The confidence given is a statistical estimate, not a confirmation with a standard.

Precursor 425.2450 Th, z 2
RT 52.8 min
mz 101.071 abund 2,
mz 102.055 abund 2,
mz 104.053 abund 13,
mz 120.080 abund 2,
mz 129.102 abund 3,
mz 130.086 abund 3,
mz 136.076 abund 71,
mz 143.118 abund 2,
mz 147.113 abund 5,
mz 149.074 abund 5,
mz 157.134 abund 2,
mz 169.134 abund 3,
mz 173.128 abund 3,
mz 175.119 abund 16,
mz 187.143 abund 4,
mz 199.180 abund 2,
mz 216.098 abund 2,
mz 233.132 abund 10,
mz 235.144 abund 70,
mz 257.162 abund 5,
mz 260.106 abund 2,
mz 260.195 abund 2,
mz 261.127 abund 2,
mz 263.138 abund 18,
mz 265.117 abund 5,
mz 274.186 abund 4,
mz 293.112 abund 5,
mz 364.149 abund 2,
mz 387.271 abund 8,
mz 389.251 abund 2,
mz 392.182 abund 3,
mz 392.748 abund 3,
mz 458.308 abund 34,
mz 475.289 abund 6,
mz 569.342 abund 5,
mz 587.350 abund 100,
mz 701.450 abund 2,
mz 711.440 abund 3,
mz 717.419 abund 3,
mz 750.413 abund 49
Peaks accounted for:
175.119 → y1
274.186 → y2
387.271 → y3
458.308 → y4
587.350 → y5
750.413 → y6
263.138 → b2
392.182 → b3
257.162 → y2-NH3
569.342 → y5-H2O
235.144 → a2
265.117 → YE-CO internal
293.112 → YE internal
364.149 → YEA internal
102.055 → E immonium
136.076 → Y immonium
First choice: VYEAIVR
Confidence in the match: secure
Competing matches: n/a
Modifications: none; Formula: C39H64N10O11; Error: -0.2 ppm; Intensity explained: 82%; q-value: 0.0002; Measured neutral mass: 848.475 Da; Order not fixed by the main ion series: none

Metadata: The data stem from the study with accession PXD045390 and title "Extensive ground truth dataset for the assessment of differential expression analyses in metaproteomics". The enzyme used for digestion was trypsin. MS instrument: Orbitrap Exploris 480 | fragmentation: HCD.